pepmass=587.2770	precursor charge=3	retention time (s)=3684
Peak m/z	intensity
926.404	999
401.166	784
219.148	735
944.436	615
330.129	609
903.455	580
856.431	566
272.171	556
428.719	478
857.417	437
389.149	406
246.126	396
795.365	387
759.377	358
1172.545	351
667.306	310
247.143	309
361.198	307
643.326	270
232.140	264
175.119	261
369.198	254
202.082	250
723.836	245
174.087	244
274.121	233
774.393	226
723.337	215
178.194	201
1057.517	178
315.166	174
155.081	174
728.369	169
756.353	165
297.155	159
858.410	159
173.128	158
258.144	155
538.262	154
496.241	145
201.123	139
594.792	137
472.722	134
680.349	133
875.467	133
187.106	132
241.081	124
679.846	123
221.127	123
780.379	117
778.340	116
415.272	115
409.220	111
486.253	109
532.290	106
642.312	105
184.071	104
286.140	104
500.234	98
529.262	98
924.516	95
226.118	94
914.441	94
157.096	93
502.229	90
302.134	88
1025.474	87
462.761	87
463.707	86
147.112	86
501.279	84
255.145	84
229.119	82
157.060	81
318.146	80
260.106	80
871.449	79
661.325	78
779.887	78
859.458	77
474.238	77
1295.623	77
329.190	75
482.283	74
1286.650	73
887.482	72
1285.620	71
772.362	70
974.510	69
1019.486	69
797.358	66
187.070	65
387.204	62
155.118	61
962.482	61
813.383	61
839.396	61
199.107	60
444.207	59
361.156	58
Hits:
- NSIC(+57.02)LDLSTNC(+57.02)LHGR, 0.99
Mods: carbamidomethylation on C4 and carbamidomethylation on C11; Molecular formula: C70H118N24O25S2; Explained intensity: 25%; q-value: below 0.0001; Protein match: Neurobeachin-like protein 1 (NBEAL1, Q6ZS30); Protein's organism: Homo sapiens; Neutral mass: 1758.809 Da
Fragment assignments: 175.119 y1+, 232.140 y2+, 369.198 y3+, 482.283 y4+, 642.312 y5+, 756.353 y6+, 944.436 y8+, 472.722 y8++, 1057.517 y9+, 529.262 y9++, 1172.545 y10+, 1285.620 y11+, 723.337 y12++, 202.082 b2+, 315.166 b3+, 839.396 y7-H2O+, 184.071 b2-H2O+, 297.155 b3-H2O+, 174.087 a2+, 361.156 internal SIC(+57.02), 387.204 internal IC(+57.02)L, 389.149 internal C(+57.02)LD, 474.238 internal SIC(+57.02)L, 502.229 internal IC(+57.02)LD, 723.836 y12++ iso1

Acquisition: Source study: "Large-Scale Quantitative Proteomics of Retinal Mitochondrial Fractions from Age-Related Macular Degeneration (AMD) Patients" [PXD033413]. Origin (species): Homo sapiens. Sample conditions: material: retinal pigment epithelium, organelle-enriched fraction; clinical group: early AMD (Minnesota Grading System stage 2). Digestion enzyme: trypsin. Instrument used: Orbitrap Fusion Lumos.